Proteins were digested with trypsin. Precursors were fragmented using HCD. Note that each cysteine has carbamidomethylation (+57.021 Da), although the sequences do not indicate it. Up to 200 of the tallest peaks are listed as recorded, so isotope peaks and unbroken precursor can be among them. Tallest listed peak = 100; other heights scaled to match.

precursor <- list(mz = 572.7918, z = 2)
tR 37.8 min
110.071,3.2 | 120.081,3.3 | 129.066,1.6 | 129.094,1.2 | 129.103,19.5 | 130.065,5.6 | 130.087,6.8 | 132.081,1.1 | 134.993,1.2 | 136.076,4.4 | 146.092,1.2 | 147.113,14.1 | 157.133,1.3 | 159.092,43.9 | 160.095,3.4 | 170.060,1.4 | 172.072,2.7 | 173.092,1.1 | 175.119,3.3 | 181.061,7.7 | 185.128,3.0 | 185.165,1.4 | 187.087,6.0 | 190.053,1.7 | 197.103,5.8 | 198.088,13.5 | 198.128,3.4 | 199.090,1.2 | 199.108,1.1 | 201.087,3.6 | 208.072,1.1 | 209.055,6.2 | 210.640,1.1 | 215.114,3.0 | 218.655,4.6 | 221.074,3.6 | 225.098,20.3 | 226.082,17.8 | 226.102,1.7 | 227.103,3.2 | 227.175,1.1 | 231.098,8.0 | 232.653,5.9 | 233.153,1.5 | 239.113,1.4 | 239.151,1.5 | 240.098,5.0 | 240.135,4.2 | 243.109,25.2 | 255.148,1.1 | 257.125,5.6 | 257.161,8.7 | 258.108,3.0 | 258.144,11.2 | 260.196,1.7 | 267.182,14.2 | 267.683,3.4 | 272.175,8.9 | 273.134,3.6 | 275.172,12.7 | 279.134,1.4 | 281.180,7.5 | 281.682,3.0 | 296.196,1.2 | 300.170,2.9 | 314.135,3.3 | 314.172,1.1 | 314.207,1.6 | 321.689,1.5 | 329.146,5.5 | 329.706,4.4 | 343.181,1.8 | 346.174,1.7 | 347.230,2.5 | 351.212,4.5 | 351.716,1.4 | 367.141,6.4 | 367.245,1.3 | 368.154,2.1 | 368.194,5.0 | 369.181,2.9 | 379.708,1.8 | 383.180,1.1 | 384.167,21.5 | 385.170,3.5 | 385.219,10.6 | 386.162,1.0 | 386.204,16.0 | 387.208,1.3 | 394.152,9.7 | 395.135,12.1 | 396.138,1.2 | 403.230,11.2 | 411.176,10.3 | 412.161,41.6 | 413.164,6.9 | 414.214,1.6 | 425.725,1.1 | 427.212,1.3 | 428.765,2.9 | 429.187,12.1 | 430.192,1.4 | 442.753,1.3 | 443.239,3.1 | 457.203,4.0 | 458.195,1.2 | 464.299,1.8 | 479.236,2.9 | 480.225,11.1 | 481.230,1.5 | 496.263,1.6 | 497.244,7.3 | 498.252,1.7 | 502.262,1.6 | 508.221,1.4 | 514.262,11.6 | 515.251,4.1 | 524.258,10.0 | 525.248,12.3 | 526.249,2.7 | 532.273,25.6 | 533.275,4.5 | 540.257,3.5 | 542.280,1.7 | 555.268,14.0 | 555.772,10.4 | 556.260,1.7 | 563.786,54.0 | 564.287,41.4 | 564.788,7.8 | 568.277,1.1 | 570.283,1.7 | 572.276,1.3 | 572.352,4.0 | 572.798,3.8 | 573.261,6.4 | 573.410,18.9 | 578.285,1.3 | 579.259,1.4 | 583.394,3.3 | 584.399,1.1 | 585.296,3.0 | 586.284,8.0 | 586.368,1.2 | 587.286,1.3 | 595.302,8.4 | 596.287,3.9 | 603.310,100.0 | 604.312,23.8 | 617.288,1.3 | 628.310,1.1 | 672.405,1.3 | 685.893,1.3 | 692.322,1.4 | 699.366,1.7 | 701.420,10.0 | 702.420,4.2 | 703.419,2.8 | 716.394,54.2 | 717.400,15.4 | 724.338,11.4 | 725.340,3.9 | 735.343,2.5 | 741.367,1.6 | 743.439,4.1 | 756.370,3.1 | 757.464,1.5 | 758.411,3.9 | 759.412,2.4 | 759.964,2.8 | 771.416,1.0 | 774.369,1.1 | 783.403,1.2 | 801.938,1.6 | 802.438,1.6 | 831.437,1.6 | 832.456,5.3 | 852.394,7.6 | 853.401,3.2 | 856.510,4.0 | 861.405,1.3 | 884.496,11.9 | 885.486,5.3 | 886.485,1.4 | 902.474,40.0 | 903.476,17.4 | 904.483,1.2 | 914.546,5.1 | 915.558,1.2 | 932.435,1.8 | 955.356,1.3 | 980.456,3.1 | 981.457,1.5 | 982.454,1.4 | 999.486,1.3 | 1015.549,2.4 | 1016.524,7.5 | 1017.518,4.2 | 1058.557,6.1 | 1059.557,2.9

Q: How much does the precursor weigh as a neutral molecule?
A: 1143.569 Da, where the mass equals 2 times (m/z − 1.00728).

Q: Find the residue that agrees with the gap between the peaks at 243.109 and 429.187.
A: Delta = 186.078; match: tryptophan (W) (residue mass 186.079).

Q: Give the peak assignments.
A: y1 147.113, y2 275.172, y3 403.230, y4 532.273, y5 603.310, y6 716.394, y7 902.474, y8 1016.524, b2 243.109, b3 429.187, y1-H2O 129.103, y1-NH3 130.087, y2-H2O 257.161, y2-NH3 258.144, y3-H2O 385.219, y3-NH3 386.204, y4-H2O 514.262, y4-NH3 515.251, y5-H2O 585.296, y5-NH3 586.284, y6-NH3 699.366, y8-NH3 999.486, b2-H2O 225.098, b2-NH3 226.082, b3-H2O 411.176, b3-NH3 412.161, b4-H2O 524.258, b4-NH3 525.248, b5-H2O 595.302, b5-NH3 596.287, b6-H2O 724.338, b7-H2O 852.394, b8-H2O 980.456, a2 215.114, precursor-H2O^2+ 563.786, int(LA-CO) 157.133, int(AE-CO) 173.092, int(LA) 185.128, int(AE) 201.087, int(EQ-H2O) 240.098, int(QQ) 257.125, int(EQ) 258.108, int(WL-CO) 272.175, int(WL) 300.170, int(LAE) 314.172, int(AEQ) 329.146, int(NWL) 414.214, int(AEQQ) 457.203, immonium W 159.092, immonium W isotope 160.095, b2-H2O isotope 226.102, y3-NH3 isotope 387.208, b3-NH3 isotope 413.164, b3 isotope 430.192, b4-NH3 isotope 526.249, y4 isotope 533.275, precursor-H2O^2+ isotope 564.287, precursor-H2O^2+ 2nd isotope 564.788, y5-NH3 isotope 587.286, y5 isotope 604.312, y6 isotope 717.400, b6-H2O isotope 725.340, b7-H2O isotope 853.401, y7 isotope 903.476, y7 2nd isotope 904.483, b8-H2O isotope 981.457, b8-H2O 2nd isotope 982.454

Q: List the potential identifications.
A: QNWLAEQQK - 99%

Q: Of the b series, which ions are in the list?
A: b2 and b3.

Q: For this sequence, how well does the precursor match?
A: Against the calculated m/z of 572.7909, the error is +1.5 ppm.

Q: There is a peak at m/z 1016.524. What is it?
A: The m/z 1016.524 peak is y8, meaning the last 8 residues (NWLAEQQK), charge 1+.